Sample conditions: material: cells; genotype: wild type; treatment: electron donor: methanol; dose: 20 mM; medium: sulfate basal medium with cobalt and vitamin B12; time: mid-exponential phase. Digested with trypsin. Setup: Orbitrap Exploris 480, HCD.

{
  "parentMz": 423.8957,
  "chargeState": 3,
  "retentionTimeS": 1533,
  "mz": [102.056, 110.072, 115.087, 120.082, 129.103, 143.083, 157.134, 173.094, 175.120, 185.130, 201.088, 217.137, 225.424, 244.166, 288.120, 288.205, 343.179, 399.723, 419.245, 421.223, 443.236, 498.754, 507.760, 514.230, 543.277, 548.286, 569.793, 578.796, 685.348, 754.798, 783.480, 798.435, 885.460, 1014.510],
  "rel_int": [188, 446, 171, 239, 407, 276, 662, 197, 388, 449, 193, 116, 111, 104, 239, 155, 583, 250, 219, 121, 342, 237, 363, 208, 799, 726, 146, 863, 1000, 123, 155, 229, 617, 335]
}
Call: LAAESLHELMR, probability 99%
Modified residues: none | Calculated monoisotopic mass: 1268.6547 Da | Error: +8.3 ppm | Explained intensity: 85% | Cleavages seen: 9 of 10 | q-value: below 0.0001 | Protein match: Adenylylsulfate reductase subunit A (SAMN02745219_03058, A0A1M6L506) | Residues: 547-557 | Observed mass: 1268.665 Da | Stretches of unproven order: L9-M10
Fragment matches:
* 175.120 = y1
* 419.245 = y3
* 548.286 = y4
* 685.348 = y5
* 343.179 = y5^2+
* 798.435 = y6
* 399.723 = y6^2+
* 885.460 = y7
* 443.236 = y7^2+
* 1014.510 = y8
* 507.760 = y8^2+
* 543.277 = y9^2+
* 578.796 = y10^2+
* 185.130 = b2
* 498.754 = y8-H2O^2+
* 569.793 = y10-H2O^2+
* 157.134 = a2
* 115.087 = internal AA-CO
* 143.083 = internal AA
* 173.094 = internal AE-CO
* 201.088 = internal AE
* 288.120 = internal AES
* 102.056 = Imm-E
* 110.072 = Imm-H